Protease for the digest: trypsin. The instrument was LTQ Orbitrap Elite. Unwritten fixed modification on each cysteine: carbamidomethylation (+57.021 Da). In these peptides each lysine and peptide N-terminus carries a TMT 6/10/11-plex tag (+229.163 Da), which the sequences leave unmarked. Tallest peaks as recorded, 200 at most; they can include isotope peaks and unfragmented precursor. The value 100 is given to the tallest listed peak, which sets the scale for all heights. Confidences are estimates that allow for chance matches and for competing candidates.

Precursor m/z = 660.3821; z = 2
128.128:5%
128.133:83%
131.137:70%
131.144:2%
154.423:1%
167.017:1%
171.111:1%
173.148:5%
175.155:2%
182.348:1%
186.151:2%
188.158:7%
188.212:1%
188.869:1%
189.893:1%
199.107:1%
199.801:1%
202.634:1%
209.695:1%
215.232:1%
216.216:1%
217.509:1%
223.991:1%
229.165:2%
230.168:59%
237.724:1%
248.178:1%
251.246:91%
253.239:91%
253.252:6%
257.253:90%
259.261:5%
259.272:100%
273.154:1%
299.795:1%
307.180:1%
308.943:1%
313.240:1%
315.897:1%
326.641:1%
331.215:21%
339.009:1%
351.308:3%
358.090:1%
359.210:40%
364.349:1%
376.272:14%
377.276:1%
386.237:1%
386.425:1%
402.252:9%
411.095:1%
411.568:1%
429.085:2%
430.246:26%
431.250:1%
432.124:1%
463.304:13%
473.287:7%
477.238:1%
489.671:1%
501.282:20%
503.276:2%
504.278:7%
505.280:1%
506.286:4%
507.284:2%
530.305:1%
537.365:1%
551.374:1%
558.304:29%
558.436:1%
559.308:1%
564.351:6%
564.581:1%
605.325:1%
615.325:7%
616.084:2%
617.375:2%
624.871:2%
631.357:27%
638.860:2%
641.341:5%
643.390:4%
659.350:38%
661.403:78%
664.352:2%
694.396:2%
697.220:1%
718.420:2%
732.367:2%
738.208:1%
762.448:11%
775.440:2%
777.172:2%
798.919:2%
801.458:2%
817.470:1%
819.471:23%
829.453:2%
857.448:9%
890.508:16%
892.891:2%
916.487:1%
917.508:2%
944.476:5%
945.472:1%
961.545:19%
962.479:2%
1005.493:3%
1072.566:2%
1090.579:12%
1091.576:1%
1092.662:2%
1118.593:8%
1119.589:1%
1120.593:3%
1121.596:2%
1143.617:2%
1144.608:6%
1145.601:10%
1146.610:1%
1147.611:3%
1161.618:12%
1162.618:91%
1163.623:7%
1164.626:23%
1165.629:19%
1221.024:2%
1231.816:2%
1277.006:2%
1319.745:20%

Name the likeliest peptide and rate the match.
EAAGTPTSK [near certain]

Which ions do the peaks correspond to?
reporter ion 128.133 | reporter ion 131.137 | whole tag 230.168 | b1 359.210 | b4 558.304 | b2 430.246 | y6 819.471 | a1 331.215 | b3 501.282 | precursor 1319.745 | y8 961.545 | y7 890.508 | y1 376.272 | y2 463.304 | y5 762.448 | a2 402.252 | b7 857.448 | a3 473.287 | y3 564.351 | reporter ion 128.128 | b5-H2O 641.341 | b8 944.476 | y4-H2O 643.390 | a7 829.453 | reporter ion 131.144 | y6-H2O 801.458 | a8 916.487 | b8 13C 945.472 | b4 13C 559.308 | y1 13C 377.276 | b2 13C 431.250

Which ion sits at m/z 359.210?
What appears at m/z 359.210 is b1, namely the first residue (E), charge 1+.